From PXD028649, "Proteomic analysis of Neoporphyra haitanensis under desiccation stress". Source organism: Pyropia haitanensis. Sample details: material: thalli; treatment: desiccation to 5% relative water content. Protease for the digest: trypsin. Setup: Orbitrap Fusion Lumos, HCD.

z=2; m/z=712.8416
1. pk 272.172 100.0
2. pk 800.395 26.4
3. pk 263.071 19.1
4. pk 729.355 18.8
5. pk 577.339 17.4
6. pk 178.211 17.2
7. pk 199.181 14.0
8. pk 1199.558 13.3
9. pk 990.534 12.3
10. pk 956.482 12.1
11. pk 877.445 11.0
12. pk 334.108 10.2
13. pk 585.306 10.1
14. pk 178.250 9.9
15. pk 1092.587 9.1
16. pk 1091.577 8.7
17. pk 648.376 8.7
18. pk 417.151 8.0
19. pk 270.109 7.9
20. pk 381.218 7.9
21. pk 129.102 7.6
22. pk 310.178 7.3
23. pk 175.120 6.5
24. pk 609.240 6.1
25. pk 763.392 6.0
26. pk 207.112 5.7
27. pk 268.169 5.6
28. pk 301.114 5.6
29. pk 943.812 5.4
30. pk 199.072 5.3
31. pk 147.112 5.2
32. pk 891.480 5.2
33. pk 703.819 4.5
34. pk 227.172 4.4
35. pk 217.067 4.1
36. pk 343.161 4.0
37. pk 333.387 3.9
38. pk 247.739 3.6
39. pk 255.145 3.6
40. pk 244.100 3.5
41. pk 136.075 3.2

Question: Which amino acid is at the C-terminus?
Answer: The residue is lysine (K).

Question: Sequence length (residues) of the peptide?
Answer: It contains 13 residues.

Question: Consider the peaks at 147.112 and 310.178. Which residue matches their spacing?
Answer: The gap amounts to 163.066; the matching residue is tyrosine (Y) at residue mass 163.063.

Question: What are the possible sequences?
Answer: M[Oxidation]DATLNDAPVAYK
Chance of being right: 99%

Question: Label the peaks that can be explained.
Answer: {"b2": 263.07, "y5": 577.34, "y9": 990.53, "y8": 877.45, "b3": 334.11, "y10 13C": 1092.59, "y10": 1091.58, "y6": 648.38, "b4-H2O": 417.15, "b3-CH4SO": 270.11, "y3": 381.22, "y1-H2O": 129.10, "y2": 310.18, "y7": 763.39, "internal APV": 268.17, "internal NDA": 301.11, "b2-CH4SO": 199.07, "y1": 147.11, "internal LND": 343.16, "Y immonium": 136.08}

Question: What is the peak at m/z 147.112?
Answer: The ion y1 accounts for m/z 147.112: the last residue (K), charge 1+.

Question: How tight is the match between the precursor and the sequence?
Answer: The deviation from the calculated m/z of 712.8399 is +2.3 ppm.